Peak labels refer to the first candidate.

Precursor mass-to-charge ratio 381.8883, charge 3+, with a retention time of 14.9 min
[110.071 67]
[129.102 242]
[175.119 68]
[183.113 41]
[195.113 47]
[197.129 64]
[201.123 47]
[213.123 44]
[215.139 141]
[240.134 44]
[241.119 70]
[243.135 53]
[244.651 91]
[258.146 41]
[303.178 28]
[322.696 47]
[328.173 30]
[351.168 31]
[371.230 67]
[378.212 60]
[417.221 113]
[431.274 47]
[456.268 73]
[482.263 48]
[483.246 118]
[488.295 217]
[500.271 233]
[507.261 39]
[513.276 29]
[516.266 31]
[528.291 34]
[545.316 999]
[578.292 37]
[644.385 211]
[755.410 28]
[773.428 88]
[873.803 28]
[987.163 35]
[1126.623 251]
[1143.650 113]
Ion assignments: y2-NH3 201.123; EI-CO internal 215.139; b2-H2O 240.134; b2-NH3 241.119; EI internal 243.135; y5²⁺ 244.651; b2 258.146; y7²⁺ 322.696; GGGR internal 328.173; b3 371.230; y8-H2O²⁺ 378.212; y4 431.274; b4-H2O 482.263; b4-NH3 483.246; y5 488.295; b4 500.271; y6-NH3 528.291; y6 545.316; y7 644.385; y8-H2O 755.410; y8 773.428; precursor 1143.650
ID: KEIEVGGGRKA - 99%
Formula: C48H86N16O16; Matched intensity: 69%; Bonds covered: 6 of 10; From protein: Small ribosomal subunit protein eS7 (RPS7, P62081); Position in protein: 49-59; Protein's organism: Homo sapiens; Precursor neutral mass: 1142.643 Da

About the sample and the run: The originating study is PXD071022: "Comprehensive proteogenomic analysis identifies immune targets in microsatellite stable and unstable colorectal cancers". The sample was obtained from Homo sapiens. Sample conditions: material: primary tumor tissue (colon); clinical group: colorectal adenocarcinoma; extract: HLA class I peptides (W6/32 immunoprecipitation). The analysis was done without digesting the sample with a protease. The spectra were recorded on Orbitrap Ascend.